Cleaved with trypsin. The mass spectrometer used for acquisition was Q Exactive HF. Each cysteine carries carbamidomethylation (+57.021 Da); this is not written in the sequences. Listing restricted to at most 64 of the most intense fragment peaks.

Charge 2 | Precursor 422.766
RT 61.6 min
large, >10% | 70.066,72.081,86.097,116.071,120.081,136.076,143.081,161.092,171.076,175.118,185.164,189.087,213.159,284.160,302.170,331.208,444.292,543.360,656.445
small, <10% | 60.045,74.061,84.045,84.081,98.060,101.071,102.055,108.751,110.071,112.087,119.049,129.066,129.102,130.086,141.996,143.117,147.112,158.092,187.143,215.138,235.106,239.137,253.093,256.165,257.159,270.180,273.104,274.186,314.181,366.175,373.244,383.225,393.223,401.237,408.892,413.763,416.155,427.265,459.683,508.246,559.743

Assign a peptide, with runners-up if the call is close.
STLVIGVR (near certain)

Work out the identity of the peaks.
a1 = 60.045 | imm V = 72.081 | imm T = 74.061 | imm L/I = 86.097 | imm R-NH3 = 112.087 | y1-NH3 = 158.092 | a2 = 161.092 | b2-H2O = 171.076 | y1 = 175.118 | int LV-CO = 185.164 | int TL-CO = 187.143 | b2 = 189.087 | int LV = 213.159 | int TL = 215.138 | y2-NH3 = 257.159 | int VIG = 270.180 | y2 = 274.186 | b3-H2O = 284.160 | b3 = 302.170 | y3-NH3 = 314.181 | y3 = 331.208 | a4 = 373.244 | b4-H2O = 383.225 | b4 = 401.237 | p-H2O++ = 413.763 | y4-NH3 = 427.265 | y4 = 444.292 | y5 = 543.360 | y6 = 656.445

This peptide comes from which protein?
Spore photoproduct lyase (BATR1942_04730, A0ABM5LVC8), residues 62 to 69.

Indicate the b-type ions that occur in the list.
b2, b3 and b4.